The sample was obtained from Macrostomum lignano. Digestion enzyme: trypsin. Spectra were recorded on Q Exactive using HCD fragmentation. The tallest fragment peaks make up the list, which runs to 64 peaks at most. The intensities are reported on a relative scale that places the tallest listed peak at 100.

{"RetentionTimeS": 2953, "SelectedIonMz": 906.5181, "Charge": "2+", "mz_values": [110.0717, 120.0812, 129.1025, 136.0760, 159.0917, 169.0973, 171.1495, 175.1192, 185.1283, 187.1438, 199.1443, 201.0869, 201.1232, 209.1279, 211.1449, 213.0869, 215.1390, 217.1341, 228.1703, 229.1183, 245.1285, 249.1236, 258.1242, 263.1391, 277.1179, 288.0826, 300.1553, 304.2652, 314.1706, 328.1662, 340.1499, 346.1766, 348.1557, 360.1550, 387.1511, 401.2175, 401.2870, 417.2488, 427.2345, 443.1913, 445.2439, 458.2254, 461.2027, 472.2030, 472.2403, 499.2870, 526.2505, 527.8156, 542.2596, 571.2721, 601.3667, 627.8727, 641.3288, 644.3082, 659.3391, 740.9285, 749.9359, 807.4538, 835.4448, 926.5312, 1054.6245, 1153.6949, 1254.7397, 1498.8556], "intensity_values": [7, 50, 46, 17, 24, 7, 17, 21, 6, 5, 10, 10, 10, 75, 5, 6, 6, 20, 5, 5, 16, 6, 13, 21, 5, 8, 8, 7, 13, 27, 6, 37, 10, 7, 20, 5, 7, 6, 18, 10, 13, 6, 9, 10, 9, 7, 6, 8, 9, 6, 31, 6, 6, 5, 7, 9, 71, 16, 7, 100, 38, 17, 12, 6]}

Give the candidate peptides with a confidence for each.
VVDPFTVKPIDAELLR - 99%

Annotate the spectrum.
120.0812 Imm-F, 171.1495 a2, 175.1192 y1, 199.1443 b2, 201.0869 AE internal, 201.1232 TV internal, 211.1449 PI internal, 213.0869 DP internal, 217.1341 PF-28 internal, 228.1703 VK internal, 229.1183 ID internal, 245.1285 PF internal, 249.1236 FT internal, 300.1553 IDA internal, 314.1706 b3, 328.1662 PFT-18 internal, 346.1766 PFT internal, 360.1550 DPF internal, 401.2870 y3, 445.2439 PFTV internal, 461.2027 DPFT internal, 526.2505 PIDAE internal, 527.8156 y9^2, 601.3667 y5, 627.8727 y11^2, 641.3288 b6-18, 659.3391 b6, 740.9285 y13-18^2, 749.9359 y13^2, 807.4538 y14^2, 926.5312 y8, 1054.6245 y9, 1153.6949 y10, 1254.7397 y11, 1498.8556 y13